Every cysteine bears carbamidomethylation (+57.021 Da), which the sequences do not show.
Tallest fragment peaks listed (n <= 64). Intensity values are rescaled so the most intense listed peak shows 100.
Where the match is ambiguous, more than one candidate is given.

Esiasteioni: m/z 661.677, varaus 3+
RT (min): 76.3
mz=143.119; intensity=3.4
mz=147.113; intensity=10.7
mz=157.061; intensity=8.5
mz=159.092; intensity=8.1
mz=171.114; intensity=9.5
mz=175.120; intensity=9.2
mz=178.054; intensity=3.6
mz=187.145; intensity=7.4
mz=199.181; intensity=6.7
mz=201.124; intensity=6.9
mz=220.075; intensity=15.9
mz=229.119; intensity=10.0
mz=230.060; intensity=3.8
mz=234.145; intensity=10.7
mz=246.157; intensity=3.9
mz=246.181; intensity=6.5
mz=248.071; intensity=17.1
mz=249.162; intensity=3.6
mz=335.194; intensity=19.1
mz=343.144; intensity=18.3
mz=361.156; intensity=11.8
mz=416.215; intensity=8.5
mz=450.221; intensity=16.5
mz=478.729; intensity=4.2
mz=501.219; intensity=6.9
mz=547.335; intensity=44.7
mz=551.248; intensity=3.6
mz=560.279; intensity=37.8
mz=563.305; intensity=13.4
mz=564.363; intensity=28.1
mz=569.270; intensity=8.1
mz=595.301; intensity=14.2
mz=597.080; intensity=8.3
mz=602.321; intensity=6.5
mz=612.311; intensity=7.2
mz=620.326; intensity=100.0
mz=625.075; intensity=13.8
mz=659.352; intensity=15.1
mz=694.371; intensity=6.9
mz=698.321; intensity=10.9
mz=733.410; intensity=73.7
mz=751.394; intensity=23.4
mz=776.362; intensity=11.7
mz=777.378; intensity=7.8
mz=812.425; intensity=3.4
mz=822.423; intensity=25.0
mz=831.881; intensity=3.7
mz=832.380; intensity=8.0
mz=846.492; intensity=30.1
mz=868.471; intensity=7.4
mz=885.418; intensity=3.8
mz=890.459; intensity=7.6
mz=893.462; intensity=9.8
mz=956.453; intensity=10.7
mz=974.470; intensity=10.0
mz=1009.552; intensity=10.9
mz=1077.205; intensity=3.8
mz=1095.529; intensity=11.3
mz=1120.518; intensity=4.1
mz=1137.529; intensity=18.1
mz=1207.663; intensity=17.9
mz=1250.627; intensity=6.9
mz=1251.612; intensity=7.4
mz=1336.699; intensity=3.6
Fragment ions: 147.113 is y1, 234.145 is y2, 335.194 is y3, 450.221 is y4, 563.305 is y5, 620.326 is y6, 733.410 is y7, 846.492 is y8, 1009.552 is y9, 1207.663 is y11, 1336.699 is y12, 868.471 is y16 2+, 248.071 is b2, 361.156 is b3, 776.362 is b7, 974.470 is b9, 1137.529 is b10, 569.270 is b10 2+, 159.092 is y3-H2O 2+, 602.321 is y6-H2O, 230.060 is b2-H2O, 343.144 is b3-H2O, 501.219 is b5-H2O, 956.453 is b9-H2O, 478.729 is b9-H2O 2+, 220.075 is a2, 143.119 is int(LG-CO), 171.114 is int(LG), 201.124 is int(SL), 416.215 is int(GTKE)
Top hit: CSLGTKEPTYLLGIDTSK, probability 0.99
PTMs: only the fixed ones; Chemical formula: C86H143N21O30S; Monoisotopic mass: 1982.0030 Da; Protein: WD repeat-containing protein 89 (WDR89, Q96FK6); Stretches of unproven order: C1-S2, G4-K6, P8-T9
Likely co-fragmented peptide: LDSDAAGVFCIR/2 at m/z 662.32, with 175.120 is y1, 229.119 is b2, 595.301 is y4, 694.371 is y5, 751.394 is y6, 1095.529 is y10

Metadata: The sample originates from Homo sapiens. Recorded for this sample: treatment: SP1 motif DNA; method: label-free; reduction/alkylation: DTT and iodoacetamide. The digesting enzyme was trypsin. Fragmentation used: HCD.